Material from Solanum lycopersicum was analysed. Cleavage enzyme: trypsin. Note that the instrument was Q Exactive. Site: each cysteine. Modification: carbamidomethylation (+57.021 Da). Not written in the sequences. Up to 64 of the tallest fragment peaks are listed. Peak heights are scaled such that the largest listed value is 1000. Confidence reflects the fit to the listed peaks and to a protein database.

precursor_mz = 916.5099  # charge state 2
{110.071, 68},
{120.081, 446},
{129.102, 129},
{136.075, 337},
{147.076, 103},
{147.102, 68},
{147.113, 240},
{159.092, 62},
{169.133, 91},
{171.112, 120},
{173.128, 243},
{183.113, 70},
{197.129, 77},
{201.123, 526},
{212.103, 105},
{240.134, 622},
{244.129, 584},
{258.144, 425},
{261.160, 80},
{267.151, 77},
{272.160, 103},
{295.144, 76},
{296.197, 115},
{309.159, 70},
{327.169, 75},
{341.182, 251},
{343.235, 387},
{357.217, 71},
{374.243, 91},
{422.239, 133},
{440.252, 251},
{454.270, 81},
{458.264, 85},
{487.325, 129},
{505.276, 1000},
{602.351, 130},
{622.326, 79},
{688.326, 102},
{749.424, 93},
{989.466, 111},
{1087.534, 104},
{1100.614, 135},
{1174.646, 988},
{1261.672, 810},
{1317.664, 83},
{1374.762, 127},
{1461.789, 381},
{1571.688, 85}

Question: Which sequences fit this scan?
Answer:
#1 VTGLSISPNTLFDIQVK	0.99

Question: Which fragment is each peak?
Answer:
120.081	immonium F
129.102	y1-18
147.113	y1
171.112	int(GL)
173.128	a2
183.113	b2-18
201.123	b2
212.103	int(PN)
240.134	b3-18
258.144	b3
261.160	int(LF)
272.160	int(TGL)
357.217	y3-17
374.243	y3
440.252	b5-18
458.264	b5
487.325	y4
602.351	y5
688.326	int(PNTLFD)
749.424	y6
1174.646	y10
1261.672	y11
1374.762	y12
1461.789	y13

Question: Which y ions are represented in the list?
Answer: y1, y3, y4, y5, y6, y10, y11, y12 and y13.